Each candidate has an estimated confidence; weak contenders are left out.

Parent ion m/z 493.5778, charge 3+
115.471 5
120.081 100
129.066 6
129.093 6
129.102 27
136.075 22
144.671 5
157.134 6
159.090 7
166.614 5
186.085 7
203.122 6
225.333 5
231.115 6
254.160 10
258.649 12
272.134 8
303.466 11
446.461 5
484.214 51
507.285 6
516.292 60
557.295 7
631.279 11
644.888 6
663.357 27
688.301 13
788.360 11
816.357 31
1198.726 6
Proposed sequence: RDPDFGQFPRFP
Estimated probability: 0.99
Could also be: none close
Monoisotopic mass: 1477.7102 Da
Error: +0.9 ppm
Share of listed intensity explained: 70%
Protein: 1,4-dihydroxy-2-naphthoyl-CoA synthase (menB, A0ABN3ZE98)
Organism: Bacillus atrophaeus
Precursor neutral mass: 1477.712 Da
Order taken from the database: R1-D2, P3-D4, P9-P12
Fragment ions: {"imm(F)": 120.081, "int(GQ)": 186.085, "int(PR)": 254.160, "y4 2+": 258.649, "b2": 272.134, "b4": 484.214, "y4": 516.292, "b5": 631.279, "y5": 663.357, "b6": 688.301, "a7": 788.360, "b7": 816.357}

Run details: Sample species: Bacillus atrophaeus ATCC 9372. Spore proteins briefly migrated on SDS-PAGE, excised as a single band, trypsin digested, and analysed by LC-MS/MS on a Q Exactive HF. Proteins were proteolysed with trypsin. Spectrometer: Q Exactive HF.